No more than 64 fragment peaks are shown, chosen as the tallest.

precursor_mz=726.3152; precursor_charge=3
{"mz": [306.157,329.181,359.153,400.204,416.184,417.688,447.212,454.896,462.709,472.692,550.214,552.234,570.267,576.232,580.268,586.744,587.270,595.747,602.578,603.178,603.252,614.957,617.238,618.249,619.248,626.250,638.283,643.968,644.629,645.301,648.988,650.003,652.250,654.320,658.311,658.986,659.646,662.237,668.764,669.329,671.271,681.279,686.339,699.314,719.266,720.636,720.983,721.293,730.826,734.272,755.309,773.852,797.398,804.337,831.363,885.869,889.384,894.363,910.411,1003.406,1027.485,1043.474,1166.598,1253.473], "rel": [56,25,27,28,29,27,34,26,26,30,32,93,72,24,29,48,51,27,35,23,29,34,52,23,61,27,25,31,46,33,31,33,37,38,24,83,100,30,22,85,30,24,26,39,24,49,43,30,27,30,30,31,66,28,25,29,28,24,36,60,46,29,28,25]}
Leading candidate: RAEMDDIGDM(+15.99)TEQVYTMR
Certainty: 98%
Modified residues: oxidation on M10; Monoisotopic mass: 2175.9235 Da; Mass error: +0.1 ppm; Intensity explained: 28%; Bonds covered: 10 of 17; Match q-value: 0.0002; Protein's organism: Mycobacterium phage; Neutral mass: 2175.924 Da
Fragment matches: 306.157 y2 | 359.153 int(TEQ) | 416.184 b7++ | 570.267 y4 | 603.252 b5 | 617.238 b11-H2O++ | 626.250 b11++ | 669.329 y5 | 720.636 precursor-NH3+++ | 797.398 y6 | 804.337 b14++ | 831.363 b7 | 885.869 b15++ | 1003.406 b9 | 1027.485 y8

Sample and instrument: Material from Mycobacterium phage Bxb1 was analysed. Conditions of this sample: material: purified phage particles; extract: SDS lysate, S-trap tryptic digest. enzyme=trypsin. Tandem mass spectra were obtained on timsTOF Pro 2.